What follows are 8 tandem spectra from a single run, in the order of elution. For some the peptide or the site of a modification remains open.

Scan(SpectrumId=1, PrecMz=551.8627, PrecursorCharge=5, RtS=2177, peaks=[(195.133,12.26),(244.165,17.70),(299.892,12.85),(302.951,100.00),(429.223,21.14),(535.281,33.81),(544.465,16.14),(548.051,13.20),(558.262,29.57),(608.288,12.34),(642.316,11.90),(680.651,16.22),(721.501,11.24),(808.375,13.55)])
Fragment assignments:
m/z 244.165: y2+
m/z 535.281: y10++
m/z 608.288: y17+++
m/z 429.223: b4+
m/z 558.262: b5+
m/z 548.051: p-H2O^5
Candidate sequences:
* QRGSETGSETHESDLAPSDKEAPTPK at M+1 0.60

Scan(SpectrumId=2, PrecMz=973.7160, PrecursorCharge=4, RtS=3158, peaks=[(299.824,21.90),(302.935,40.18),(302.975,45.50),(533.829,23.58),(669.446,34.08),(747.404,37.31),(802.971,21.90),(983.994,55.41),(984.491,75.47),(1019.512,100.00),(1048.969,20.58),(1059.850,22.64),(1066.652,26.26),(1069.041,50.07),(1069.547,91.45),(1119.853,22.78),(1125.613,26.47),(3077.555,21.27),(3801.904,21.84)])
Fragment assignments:
m/z 669.446: y5+
m/z 1066.652: y9+
m/z 533.829: y9++
m/z 747.404: y13++
m/z 983.994: y17++
m/z 1019.512: y18++
m/z 1069.041: y19++
m/z 1125.613: y20++
m/z 984.491: y17++ 13C
m/z 1069.547: y19++ 13C
Candidate sequences:
* SEATQEQYTESEEQLVASEEQPSQDGKPDLPKRR at M+2 0.60

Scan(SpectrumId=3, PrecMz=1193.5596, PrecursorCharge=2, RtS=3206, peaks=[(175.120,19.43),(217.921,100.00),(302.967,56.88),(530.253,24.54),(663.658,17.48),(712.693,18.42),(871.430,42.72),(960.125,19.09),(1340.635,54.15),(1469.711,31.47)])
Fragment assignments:
m/z 175.120: y1+
m/z 530.253: y4+
m/z 871.430: y7+
m/z 1340.635: y11+
m/z 1469.711: y12+
Candidate sequences:
* IQESEETVEPKEDMPLPEER at M+1 0.90
Modifications: none | Cleavages seen: 5 of 19 | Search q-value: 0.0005

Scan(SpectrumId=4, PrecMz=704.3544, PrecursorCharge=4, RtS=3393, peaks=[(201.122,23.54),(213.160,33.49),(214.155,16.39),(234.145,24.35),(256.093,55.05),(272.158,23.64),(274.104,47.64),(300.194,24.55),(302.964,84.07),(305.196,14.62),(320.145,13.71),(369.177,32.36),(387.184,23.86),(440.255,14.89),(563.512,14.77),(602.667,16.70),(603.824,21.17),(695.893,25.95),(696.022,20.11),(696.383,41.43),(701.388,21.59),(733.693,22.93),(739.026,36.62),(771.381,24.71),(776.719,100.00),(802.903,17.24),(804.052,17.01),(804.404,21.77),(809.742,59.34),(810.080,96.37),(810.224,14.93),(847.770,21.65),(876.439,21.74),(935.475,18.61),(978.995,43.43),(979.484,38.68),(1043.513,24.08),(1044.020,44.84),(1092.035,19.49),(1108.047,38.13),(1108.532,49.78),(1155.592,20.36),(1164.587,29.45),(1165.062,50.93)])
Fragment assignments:
m/z 234.145: y2+
m/z 935.475: y16++
m/z 978.995: y17++
m/z 1043.513: y18++
m/z 696.022: y18+++
m/z 1108.047: y19++
m/z 739.026: y19+++
m/z 1164.587: y20++
m/z 776.719: y20+++
m/z 809.742: y21+++
m/z 876.439: y23+++
m/z 274.104: b3+
m/z 387.184: b4+
m/z 256.093: b3-H2O+
m/z 369.177: b4-H2O+
m/z 201.122: internal-SL
m/z 213.160: internal-LV
m/z 272.158: internal-ASL
m/z 300.194: internal-SLV
m/z 810.080: y21+++ 13C
m/z 1044.020: y18++ 13C
Candidate sequences:
* DASLVLEESGLKC[Carbamidomethyl]GELEKENHQLSK at M+1 0.90
Modifications: carbamidomethylation on C13 | Cleavages seen: 9 of 24 | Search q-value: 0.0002

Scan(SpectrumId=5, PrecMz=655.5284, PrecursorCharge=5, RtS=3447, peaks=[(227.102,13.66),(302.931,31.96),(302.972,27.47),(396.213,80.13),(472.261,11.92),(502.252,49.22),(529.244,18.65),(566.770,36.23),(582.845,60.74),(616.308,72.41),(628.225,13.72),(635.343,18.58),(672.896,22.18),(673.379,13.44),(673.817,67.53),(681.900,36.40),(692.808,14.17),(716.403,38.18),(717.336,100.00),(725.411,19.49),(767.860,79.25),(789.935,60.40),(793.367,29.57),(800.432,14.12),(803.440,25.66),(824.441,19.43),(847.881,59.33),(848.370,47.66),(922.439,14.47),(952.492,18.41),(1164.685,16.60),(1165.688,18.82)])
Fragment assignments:
m/z 396.213: y6++
m/z 502.252: y8++
m/z 566.770: y9++
m/z 616.308: y10++
m/z 673.817: y11++
m/z 717.336: y12++
m/z 767.860: y13++
m/z 847.881: y14++
m/z 1164.685: b11+
m/z 582.845: b11++
m/z 681.900: b13++
m/z 725.411: b14++
m/z 789.935: b15++
m/z 672.896: b13-H2O++
m/z 673.379: b13-NH3++
m/z 716.403: b14-H2O++
m/z 227.102: internal-EP
m/z 1165.688: b11+ 13C
Candidate sequences:
* KLGPGRPLPTFPTSEC[Carbamidomethyl]TSDVEPDTREMVR at M+1 0.90
Modifications: carbamidomethylation on C16 | Cleavages seen: 11 of 28 | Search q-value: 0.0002

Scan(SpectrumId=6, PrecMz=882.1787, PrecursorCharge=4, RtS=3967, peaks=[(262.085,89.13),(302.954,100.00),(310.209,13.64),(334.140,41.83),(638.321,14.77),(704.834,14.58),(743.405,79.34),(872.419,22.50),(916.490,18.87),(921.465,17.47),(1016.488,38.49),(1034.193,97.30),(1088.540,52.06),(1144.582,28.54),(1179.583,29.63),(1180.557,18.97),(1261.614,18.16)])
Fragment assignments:
m/z 743.405: y6+
m/z 1016.488: y9+
m/z 1144.582: y10+
m/z 638.321: y11++
m/z 1034.193: y28+++
m/z 1088.540: y29+++
m/z 262.085: b2+
Candidate sequences:
* TC[Carbamidomethyl]YPLESRPSLSLGTITDEEMKTGDPQETLR at M+1 0.60

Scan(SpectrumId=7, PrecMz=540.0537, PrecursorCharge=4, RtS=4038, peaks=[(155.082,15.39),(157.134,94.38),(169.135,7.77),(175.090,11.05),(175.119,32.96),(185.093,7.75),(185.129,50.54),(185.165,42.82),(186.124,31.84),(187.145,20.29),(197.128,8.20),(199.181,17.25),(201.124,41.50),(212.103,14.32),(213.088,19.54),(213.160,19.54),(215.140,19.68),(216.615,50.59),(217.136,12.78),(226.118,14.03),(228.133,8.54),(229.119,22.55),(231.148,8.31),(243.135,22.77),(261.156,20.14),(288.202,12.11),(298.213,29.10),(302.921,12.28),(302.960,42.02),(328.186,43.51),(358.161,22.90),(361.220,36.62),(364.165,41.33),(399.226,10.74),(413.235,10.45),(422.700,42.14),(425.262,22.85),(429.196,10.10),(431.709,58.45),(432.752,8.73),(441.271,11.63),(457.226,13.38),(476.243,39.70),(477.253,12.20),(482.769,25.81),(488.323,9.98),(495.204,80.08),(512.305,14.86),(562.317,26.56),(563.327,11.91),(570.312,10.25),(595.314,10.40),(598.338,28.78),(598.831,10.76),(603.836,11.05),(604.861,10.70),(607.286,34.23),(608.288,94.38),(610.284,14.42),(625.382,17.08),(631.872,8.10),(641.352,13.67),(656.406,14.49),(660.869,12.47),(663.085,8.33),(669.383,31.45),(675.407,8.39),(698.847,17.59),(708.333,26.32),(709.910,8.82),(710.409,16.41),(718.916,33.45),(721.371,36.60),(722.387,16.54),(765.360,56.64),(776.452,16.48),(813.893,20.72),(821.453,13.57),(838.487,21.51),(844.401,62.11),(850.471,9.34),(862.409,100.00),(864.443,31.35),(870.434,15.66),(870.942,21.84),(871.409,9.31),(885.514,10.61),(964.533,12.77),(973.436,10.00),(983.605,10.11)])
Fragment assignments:
m/z 261.156: y2+
m/z 364.165: y3+
m/z 495.204: y4+
m/z 608.288: y5+
m/z 721.371: y6+
m/z 488.323: b4+
m/z 625.382: b5+
m/z 838.487: b7+
m/z 604.861: b10++
m/z 669.383: b11++
m/z 718.916: b12++
m/z 186.124: b3-H2O++
m/z 660.869: b11-NH3++
m/z 709.910: b12-H2O++
m/z 710.409: b12-NH3++
Candidate sequences:
* KFLVHNVKELEVLLMCNK 0.99
Modifications: none | Cleavages seen: 10 of 17 | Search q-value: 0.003

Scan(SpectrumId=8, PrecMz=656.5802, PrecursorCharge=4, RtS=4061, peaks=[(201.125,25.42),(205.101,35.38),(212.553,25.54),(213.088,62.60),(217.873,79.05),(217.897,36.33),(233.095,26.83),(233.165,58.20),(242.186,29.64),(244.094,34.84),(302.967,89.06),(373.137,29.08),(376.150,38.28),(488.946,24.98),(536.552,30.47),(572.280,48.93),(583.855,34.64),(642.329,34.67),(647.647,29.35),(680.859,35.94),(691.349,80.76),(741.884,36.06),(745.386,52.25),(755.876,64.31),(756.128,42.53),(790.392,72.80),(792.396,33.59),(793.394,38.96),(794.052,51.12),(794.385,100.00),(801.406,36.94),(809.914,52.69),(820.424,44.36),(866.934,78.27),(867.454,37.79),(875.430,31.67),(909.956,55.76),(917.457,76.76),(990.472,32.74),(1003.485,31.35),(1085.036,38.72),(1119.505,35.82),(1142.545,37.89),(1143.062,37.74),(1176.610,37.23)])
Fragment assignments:
m/z 572.280: y4+
m/z 790.392: y6+
m/z 990.472: y8+
m/z 1119.505: y9+
m/z 909.956: y15++
m/z 794.052: y19+++
m/z 242.186: b2+
m/z 1142.545: b19++
m/z 794.385: y19+++ 13C
Candidate sequences:
* LKPDYWSDKLQKEAEAFAYYR at M+2 0.60
* LKPDYWSDKLQ[Deamidated]KEAEAFAYYR at M+1 0.25

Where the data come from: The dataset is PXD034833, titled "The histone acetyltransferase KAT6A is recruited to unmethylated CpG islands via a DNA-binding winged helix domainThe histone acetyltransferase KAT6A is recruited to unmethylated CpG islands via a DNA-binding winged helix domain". Sample organism: Homo sapiens. Sample details: strain: HEK293; material: cells; extract: FLAG immunoprecipitation. The digestion used trypsin. The fragmentation method was HCD, and the measurements were made on Q Exactive HF.